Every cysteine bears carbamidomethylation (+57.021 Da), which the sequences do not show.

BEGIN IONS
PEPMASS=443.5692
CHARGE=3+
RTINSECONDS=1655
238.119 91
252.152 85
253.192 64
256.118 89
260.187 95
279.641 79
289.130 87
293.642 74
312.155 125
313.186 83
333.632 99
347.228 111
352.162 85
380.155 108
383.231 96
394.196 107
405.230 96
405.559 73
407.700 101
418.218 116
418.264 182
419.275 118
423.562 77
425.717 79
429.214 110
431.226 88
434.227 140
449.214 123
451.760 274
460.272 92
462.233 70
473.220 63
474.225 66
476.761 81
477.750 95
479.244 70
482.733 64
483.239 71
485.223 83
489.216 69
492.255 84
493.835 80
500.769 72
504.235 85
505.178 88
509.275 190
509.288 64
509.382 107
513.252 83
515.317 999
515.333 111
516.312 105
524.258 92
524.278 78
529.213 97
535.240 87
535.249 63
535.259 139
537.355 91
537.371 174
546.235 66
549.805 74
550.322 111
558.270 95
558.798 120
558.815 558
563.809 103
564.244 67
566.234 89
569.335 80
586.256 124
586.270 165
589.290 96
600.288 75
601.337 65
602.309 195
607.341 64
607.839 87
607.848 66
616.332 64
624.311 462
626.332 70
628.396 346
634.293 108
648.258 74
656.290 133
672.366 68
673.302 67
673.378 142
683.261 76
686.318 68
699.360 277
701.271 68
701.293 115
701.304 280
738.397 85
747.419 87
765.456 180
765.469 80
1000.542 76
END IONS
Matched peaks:
312.155 b3
347.228 y3
352.162 internal VDH
383.231 y7^2
407.700 b7^2
418.264 y4
449.214 internal PVDH
451.760 y8^2
482.733 b9-H2O^2
483.239 b9-H2O^2+i
489.216 internal VDHH
500.769 y9-NH3^2
509.275 y9^2
515.317 y5
535.259 b10^2
546.235 b5-H2O
549.805 y10-H2O^2
558.815 y10^2
564.244 b5
586.270 internal PVDHH
607.341 y11^2
607.839 y11^2+i
607.848 y11^2+i
628.396 y6
673.302 a6
699.360 internal PVDHHL
701.304 b6
765.456 y7
Likeliest peptide: DPVDHHLPASLK, probability 0.99
Monoisotopic mass: 1327.6884 Da | Precursor error: -2.0 ppm | Bonds covered: 10 of 11 | Order not shown by the fragments: L11-K12

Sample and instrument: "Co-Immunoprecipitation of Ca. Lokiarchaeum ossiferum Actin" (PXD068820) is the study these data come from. Sample: Candidatus Lokiarchaeum ossiferum. Experimental condition: material: formaldehyde-crosslinked cell lysate; treatment: IgG beads (control); extract: immunoprecipitation, on-bead digest. The peptides come from proteins digested with trypsin. The data come from timsTOF HT.